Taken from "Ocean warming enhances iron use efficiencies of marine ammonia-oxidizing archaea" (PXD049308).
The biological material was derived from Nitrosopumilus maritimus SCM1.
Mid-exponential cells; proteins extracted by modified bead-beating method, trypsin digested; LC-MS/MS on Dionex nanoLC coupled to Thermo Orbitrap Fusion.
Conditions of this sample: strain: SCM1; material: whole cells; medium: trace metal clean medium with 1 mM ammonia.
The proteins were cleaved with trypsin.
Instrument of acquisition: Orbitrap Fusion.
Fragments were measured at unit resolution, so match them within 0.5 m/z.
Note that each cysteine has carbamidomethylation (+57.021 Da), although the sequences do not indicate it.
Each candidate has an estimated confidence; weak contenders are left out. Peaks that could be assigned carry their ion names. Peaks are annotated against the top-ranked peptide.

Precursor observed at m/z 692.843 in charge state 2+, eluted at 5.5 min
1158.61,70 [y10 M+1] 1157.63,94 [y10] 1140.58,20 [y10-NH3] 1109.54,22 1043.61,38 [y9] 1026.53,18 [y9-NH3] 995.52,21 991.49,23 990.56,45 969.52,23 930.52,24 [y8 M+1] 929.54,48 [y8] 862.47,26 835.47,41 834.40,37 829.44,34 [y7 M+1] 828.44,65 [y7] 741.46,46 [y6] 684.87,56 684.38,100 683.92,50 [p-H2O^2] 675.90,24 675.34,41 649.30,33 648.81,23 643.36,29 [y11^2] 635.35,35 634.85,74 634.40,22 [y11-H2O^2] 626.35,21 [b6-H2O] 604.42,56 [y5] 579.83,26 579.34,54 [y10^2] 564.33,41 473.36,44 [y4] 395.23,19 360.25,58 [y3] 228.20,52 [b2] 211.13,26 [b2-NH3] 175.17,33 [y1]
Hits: {"VQNNTSHMIANR": "firm"}
PTMs: none
Elemental formula: C55H93N21O19S
Monoisotopic mass: 1383.6677 Da
Matched intensity: 56%
Bonds covered: 10 of 11
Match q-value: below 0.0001
Source protein: Short-chain dehydrogenase/reductase SDR (Nmar_1043, A9A3K7)
Organism: Nitrosopumilus maritimus
Precursor neutral mass: 1383.671 Da